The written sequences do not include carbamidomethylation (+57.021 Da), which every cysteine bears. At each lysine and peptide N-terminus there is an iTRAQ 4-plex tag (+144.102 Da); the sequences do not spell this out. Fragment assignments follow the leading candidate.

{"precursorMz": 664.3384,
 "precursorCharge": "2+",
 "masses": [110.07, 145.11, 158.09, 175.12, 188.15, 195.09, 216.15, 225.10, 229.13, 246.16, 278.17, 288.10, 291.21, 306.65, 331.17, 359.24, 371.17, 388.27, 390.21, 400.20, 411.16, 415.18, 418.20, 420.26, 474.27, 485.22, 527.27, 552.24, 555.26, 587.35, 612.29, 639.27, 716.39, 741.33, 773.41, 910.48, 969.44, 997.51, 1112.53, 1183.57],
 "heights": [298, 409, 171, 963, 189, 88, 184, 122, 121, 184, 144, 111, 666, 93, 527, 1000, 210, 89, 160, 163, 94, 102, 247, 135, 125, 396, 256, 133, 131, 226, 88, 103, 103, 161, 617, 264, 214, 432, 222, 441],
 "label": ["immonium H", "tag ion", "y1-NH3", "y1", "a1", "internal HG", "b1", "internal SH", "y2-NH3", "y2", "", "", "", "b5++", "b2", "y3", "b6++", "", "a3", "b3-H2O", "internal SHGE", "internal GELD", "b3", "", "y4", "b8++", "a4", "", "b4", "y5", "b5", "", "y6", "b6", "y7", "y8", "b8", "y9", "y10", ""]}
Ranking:
  ADSHGELDLAR (near certain, 99%)
PTMs: only the fixed ones
Explained intensity: 82%
Bonds covered: 10 of 10
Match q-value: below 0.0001
Order not fixed by the main ion series: none

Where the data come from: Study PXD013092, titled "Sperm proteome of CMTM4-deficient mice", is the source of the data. The sample under study is from Mus musculus. Sample details: material: sperm; itraq mix: Cmtm4 knockout and wild type. Cleavage enzyme: trypsin. What were the spectra measured on? Q Exactive.